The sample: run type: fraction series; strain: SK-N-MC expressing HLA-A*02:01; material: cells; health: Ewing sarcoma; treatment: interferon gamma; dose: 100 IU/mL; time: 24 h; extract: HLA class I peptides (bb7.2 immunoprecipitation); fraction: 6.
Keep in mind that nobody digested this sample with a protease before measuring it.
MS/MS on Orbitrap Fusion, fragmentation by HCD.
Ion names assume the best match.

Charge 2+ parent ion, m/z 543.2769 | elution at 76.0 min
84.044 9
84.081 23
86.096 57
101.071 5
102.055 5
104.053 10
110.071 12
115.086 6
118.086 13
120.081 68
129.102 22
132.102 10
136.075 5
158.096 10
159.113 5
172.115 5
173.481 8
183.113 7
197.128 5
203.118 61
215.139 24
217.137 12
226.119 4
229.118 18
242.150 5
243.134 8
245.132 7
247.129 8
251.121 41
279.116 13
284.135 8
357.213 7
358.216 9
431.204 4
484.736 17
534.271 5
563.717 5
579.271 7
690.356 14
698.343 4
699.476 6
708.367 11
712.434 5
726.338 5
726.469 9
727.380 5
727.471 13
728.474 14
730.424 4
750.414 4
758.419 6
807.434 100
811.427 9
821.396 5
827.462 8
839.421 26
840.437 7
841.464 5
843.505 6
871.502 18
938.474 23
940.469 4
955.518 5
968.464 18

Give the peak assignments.
118.086 -> y1 +V; 247.129 -> y2 +E; 750.414 -> y6; 807.434 -> y7 +G; 938.474 -> y8 +M; 279.116 -> b2 +FM; 579.271 -> b5 +GSR; 726.338 -> b6 +F; 839.421 -> b7 +I; 968.464 -> b8 +E; 484.736 -> b8++; 229.118 -> y2-H2O; 251.121 -> a2; 698.343 -> a6; 811.427 -> a7; 940.469 -> a8; 534.271 -> precursor-H2O++; 215.139 -> IE-CO internal; 243.134 -> IE internal; 84.044 -> immonium E-H2O; 86.096 -> immonium L/I; 102.055 -> immonium E; 104.053 -> immonium M; 120.081 -> immonium F

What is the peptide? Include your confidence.
FMGSRFIEV (99%)

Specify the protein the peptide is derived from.
RNA-binding protein 12B (RBM12B, Q8IXT5), residues 217 to 225.